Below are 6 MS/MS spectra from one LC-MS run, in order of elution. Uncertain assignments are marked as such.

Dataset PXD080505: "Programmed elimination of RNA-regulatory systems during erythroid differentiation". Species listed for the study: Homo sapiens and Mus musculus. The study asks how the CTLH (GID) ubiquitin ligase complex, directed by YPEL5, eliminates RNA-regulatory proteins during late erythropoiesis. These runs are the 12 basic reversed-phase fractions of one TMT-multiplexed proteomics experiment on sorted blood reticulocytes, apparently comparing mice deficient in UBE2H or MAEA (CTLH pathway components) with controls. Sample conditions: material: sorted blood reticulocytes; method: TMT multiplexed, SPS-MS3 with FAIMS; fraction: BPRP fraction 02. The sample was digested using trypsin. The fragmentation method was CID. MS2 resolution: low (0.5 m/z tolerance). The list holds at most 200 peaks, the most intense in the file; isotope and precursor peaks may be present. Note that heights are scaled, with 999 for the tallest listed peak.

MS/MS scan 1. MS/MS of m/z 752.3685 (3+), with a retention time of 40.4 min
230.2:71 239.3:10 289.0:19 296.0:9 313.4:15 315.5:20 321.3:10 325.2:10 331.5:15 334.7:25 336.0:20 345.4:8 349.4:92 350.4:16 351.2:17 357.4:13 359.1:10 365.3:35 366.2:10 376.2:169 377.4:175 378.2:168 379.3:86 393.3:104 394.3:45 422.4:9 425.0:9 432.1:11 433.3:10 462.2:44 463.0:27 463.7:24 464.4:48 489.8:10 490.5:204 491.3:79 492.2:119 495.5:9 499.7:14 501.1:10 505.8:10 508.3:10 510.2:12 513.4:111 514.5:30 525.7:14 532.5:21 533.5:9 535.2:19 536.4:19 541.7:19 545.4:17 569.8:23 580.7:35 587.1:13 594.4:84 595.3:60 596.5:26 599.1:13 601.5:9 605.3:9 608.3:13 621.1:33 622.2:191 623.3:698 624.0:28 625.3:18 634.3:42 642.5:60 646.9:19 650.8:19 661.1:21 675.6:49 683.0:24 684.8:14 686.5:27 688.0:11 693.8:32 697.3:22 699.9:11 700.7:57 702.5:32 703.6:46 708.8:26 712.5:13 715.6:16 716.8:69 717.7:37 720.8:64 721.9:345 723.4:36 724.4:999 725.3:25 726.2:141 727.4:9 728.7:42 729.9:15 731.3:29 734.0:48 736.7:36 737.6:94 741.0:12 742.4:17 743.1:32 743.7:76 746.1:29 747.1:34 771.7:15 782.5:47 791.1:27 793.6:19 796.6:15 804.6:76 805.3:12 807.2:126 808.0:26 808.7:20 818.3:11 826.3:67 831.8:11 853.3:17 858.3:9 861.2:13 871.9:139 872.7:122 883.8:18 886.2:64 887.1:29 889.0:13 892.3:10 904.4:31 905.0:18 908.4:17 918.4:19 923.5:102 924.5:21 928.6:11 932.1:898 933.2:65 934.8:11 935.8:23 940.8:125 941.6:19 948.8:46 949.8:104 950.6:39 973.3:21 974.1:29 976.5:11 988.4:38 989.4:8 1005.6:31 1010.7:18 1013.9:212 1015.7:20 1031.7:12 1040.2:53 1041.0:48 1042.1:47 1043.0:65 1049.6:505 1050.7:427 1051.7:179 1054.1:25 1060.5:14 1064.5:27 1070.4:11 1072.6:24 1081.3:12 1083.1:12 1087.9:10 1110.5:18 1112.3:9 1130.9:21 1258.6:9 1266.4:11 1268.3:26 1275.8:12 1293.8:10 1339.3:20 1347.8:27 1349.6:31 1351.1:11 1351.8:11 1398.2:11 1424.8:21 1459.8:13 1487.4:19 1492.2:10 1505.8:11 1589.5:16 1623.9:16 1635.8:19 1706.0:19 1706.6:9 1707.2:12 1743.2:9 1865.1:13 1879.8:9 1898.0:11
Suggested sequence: (tmt)-YPNAELAWC(cam)QEEHK(tmt) plus a sodium ion in place of a proton (+21.982 Da), site not determined [fairly high, 90%]
Neutral mass: 2254.084 Da
Fragment assignments: 365.3: a1, 376.2: y1, 393.3: b1, 490.5: b2, 491.3: b2 13C, 513.4: y2, 514.5: y2 13C, 642.5: y3, 675.6: b4, 726.2: y9++, 791.1: y10++, 804.6: b5, 807.2: b11++, 871.9: b12++, 932.1: y13++, 940.8: b13++, 1064.5: y6-NH3

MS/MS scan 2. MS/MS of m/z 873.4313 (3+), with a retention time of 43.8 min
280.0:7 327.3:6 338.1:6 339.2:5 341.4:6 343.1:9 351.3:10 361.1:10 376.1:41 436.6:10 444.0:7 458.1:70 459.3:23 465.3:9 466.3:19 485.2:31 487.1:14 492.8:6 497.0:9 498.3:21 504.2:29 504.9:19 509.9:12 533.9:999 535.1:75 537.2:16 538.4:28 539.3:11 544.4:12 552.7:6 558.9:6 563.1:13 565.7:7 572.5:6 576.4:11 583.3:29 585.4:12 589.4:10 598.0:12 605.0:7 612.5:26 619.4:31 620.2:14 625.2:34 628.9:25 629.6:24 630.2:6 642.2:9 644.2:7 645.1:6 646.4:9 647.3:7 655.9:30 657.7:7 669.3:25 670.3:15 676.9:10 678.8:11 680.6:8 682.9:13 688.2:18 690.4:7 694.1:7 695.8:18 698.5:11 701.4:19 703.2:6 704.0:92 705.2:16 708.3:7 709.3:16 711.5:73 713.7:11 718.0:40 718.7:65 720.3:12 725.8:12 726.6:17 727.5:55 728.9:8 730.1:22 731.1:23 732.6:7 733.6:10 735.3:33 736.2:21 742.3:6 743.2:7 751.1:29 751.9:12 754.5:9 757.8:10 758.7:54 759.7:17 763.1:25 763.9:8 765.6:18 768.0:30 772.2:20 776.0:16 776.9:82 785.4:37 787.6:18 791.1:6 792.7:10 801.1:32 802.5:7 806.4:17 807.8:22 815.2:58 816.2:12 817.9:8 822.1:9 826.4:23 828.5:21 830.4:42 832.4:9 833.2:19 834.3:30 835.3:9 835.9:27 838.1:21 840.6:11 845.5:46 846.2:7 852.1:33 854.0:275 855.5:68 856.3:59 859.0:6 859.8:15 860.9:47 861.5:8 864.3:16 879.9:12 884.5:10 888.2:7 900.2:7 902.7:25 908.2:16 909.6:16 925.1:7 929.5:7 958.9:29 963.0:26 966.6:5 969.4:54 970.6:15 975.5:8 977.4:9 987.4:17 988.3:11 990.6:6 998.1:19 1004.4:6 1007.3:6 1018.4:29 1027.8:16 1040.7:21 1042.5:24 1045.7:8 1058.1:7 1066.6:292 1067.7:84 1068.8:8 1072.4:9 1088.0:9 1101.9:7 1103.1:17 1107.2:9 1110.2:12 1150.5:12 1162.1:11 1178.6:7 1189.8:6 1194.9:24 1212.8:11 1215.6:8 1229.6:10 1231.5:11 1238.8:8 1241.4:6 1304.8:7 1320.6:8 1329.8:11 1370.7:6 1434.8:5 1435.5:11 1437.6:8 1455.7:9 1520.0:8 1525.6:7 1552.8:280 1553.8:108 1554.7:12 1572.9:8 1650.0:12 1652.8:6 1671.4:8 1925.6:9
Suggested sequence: SHLMSLYSAC(cam)SSEVPPGPVDQK(tmt) [fairly high, 90%]
Explained intensity: 40%
Neutral mass: 2617.272 Da
Fragment assignments: 376.1: y1, 485.2: y7++, 504.2: y2, 533.9: y8++, 583.3: y9++, 669.3: b6, 727.5: b13++, 776.9: b14++, 855.5: y6-NH3, 969.4: y7, 970.6: y7 13C, 1066.6: y8, 1067.7: y8 13C, 1552.8: b14, 1553.8: b14 13C

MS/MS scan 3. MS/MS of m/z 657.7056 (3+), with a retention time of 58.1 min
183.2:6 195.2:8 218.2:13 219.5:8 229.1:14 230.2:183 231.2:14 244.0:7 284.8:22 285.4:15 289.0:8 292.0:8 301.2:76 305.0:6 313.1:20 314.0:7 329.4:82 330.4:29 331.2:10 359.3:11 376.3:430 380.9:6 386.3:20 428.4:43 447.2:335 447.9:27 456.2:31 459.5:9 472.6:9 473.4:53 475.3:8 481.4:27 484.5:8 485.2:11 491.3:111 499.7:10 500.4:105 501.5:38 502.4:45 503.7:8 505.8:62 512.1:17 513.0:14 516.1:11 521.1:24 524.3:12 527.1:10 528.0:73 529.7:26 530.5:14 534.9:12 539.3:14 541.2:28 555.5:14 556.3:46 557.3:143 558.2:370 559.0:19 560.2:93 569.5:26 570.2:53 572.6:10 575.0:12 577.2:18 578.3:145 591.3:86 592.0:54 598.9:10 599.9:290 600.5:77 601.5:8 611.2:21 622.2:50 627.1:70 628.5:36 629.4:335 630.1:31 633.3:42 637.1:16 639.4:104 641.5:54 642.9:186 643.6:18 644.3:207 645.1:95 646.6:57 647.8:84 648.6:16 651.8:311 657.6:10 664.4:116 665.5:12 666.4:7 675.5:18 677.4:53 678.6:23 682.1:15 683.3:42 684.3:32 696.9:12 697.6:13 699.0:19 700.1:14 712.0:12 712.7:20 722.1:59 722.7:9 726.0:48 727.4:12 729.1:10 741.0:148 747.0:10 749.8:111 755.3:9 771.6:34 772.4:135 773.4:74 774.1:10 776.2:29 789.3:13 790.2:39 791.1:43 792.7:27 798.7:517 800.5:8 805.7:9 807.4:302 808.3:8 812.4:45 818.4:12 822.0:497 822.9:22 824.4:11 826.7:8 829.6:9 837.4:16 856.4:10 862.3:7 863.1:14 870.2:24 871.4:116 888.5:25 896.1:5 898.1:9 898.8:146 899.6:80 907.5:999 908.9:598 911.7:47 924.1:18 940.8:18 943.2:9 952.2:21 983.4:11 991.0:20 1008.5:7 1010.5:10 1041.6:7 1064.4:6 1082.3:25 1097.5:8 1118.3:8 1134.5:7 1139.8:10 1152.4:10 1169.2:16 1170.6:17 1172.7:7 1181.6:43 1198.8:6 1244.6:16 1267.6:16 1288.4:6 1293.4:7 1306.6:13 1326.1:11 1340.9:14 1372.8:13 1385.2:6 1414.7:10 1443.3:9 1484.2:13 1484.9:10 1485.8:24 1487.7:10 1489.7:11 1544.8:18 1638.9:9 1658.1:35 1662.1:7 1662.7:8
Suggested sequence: (tmt)-VVTDETSVVLVSDK(tmt) with a sodium ion in place of a proton (+21.982 Da); the site is not settled [fairly high, 90%]
Neutral mass: 1970.095 Da
Fragment assignments: 329.4: b1, 376.3: y1, 428.4: b2, 481.4: b7++, 505.8: y7++, 591.3: y9-NH3++ or y9-H2O++, 599.9: y9++, 644.3: b4, 645.1: b4 13C, 651.8: p-H2O+++, 664.4: y10++, 677.4: b11-H2O++, 722.1: y11++, 772.4: y12++, 798.7: b13++, 812.4: y5, 822.0: y13++, 911.7: y6

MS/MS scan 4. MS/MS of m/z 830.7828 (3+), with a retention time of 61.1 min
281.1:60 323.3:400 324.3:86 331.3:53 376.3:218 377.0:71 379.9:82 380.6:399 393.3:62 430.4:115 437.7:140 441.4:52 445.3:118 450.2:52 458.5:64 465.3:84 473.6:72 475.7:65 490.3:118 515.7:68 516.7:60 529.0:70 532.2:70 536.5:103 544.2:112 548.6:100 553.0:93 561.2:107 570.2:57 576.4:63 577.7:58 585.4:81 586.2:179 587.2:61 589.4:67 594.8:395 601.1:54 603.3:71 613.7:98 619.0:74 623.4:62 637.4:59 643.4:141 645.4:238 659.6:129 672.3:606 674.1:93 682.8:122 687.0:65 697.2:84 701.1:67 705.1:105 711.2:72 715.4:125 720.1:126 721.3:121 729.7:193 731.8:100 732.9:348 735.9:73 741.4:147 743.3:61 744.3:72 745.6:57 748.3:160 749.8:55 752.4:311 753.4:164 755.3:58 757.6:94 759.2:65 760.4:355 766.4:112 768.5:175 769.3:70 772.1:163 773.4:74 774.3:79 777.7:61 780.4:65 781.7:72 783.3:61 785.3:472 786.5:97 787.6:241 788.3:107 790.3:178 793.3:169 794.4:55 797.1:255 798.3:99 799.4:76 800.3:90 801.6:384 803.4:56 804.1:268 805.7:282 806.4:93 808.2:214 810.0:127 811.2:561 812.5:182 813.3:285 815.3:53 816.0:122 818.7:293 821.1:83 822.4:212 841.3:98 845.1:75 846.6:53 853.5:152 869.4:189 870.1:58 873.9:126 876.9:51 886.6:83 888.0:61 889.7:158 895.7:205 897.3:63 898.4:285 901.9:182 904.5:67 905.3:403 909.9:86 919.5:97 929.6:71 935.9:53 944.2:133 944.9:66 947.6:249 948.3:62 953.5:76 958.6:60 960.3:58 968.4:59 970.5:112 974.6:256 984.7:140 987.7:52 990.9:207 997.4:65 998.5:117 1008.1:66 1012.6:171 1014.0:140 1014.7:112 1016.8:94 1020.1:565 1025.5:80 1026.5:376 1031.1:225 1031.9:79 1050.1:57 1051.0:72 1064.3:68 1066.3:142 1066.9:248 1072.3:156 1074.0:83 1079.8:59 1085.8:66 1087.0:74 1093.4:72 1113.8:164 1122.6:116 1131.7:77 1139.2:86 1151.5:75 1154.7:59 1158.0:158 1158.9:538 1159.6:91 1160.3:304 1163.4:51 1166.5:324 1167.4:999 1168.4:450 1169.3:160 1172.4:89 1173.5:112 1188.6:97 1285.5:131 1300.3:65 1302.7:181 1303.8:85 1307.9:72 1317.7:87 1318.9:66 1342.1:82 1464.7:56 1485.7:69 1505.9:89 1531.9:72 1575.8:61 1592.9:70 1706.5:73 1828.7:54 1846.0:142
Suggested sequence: (tmt)-EANQLLQFENNAEDLK(tmt)R [high, 99%]
Explained intensity: 25%
Neutral mass: 2489.327 Da
Fragment assignments: 323.3: y3++, 380.6: y4++, 445.3: y5++, 532.2: y2, 544.2: b3, 594.8: y8++, 645.4: y3, 659.6: y9++, 672.3: b4, 732.9: y10++, 760.4: y4, 785.3: b5, 786.5: b5 13C, 797.1: y11++, 801.6: b12++, 853.5: y12++, 898.4: b6, 909.9: y13++, 998.5: a7, 1026.5: b7, 1031.1: y15++, 1158.9: b16++, 1173.5: b8, 1188.6: y8, 1302.7: b9, 1303.8: b9 13C, 1317.7: y9, 1318.9: y9 13C, 1464.7: y10

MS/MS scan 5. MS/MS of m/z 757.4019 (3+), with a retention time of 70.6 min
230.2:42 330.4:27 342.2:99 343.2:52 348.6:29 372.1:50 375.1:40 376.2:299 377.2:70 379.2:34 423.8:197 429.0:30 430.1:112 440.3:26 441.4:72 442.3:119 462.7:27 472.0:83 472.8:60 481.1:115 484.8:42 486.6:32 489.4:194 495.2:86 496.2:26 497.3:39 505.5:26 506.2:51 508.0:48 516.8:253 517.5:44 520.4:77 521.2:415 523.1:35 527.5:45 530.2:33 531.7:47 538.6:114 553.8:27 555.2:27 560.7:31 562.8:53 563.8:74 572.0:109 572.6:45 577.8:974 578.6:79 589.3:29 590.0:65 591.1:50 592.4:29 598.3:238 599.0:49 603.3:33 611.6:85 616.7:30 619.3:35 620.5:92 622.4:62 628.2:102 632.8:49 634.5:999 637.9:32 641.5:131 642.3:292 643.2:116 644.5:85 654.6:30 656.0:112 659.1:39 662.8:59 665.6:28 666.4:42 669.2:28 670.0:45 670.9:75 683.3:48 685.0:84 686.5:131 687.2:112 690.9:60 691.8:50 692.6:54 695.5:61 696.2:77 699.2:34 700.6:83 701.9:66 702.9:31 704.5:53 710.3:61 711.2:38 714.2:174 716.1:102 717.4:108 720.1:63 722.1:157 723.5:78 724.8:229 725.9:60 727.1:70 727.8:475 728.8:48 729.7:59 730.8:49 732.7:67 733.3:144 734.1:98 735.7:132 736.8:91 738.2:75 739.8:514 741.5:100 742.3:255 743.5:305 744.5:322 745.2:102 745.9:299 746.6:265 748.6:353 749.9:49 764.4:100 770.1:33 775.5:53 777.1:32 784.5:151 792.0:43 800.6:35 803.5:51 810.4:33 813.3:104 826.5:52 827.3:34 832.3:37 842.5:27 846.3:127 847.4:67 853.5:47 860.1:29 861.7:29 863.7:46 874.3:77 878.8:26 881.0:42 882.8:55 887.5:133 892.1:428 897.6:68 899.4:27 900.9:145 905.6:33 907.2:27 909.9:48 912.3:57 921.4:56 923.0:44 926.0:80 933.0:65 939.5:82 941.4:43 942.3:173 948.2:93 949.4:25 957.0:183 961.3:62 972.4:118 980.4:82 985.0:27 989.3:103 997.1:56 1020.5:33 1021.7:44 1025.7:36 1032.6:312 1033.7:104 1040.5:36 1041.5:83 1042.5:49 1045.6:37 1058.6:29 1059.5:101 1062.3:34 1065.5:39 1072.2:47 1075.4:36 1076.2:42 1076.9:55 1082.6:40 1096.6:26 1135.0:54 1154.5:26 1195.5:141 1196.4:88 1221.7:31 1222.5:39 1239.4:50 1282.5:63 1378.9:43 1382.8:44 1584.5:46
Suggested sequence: unknown
Neutral mass: 2269.184 Da

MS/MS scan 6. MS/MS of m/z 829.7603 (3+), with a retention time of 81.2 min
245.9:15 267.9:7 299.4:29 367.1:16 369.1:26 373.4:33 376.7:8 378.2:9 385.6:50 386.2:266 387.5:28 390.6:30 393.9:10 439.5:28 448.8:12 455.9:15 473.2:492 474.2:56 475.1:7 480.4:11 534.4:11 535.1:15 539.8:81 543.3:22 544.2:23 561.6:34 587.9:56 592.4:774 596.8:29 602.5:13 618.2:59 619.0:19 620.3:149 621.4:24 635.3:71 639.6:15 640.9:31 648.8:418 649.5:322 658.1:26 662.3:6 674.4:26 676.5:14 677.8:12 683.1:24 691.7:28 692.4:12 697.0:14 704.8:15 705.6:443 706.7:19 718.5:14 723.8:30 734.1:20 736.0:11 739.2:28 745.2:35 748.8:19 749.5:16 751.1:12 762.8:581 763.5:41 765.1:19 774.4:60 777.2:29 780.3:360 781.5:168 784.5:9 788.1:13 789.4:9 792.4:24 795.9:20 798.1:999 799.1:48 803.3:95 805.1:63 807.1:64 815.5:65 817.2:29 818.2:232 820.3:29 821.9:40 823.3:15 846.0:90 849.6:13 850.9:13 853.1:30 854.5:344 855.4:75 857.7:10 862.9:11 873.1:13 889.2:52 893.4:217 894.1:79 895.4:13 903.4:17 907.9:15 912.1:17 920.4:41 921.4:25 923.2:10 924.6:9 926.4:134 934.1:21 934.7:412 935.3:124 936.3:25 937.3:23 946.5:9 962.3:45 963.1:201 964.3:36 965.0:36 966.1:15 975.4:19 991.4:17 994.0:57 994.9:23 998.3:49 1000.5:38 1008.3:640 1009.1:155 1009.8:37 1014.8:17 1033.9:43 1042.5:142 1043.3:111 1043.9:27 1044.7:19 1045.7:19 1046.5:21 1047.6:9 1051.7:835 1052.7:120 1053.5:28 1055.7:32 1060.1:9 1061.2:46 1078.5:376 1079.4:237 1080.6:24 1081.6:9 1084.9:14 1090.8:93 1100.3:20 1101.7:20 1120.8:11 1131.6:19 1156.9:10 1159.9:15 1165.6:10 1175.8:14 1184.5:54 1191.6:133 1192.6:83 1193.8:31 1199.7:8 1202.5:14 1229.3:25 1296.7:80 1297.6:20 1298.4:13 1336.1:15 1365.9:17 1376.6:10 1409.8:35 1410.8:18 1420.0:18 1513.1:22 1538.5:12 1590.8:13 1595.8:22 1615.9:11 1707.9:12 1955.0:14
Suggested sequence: (tmt)-HLYT(-h2o)LDGGDIINALC(cam)FSPNR [low, 45%] / (tmt)-HLYTLD(-h2o)GGDIINALC(cam)FSPNR [very low, 30%] / (tmt)-HLYTLDGGD(-h2o)IINALC(cam)FSPNR [very low, 10%]
Neutral mass: 2486.259 Da
Fragment assignments, taking the likeliest candidate: 386.2: y3, 473.2: y4, 474.2: y4 13C, 539.8: y9++, 592.4: b9++, 620.3: y5, 621.4: y5 13C, 648.8: b10++, 705.6: b11++, 762.8: b12++, 780.3: y6, 781.5: y6 13C, 798.1: b13++, 854.5: b14++, 893.4: y7, 926.4: a6 or b15-NH3++, 934.7: b15++, 1008.3: b16++, 1042.5: b17-H2O++, 1051.7: b17++, 1061.2: y19++, 1078.5: y9, 1079.4: y9 13C, 1191.6: y10, 1192.6: y10 13C, 1296.7: b10, 1297.6: b10 13C, 1409.8: b11, 1410.8: b11 13C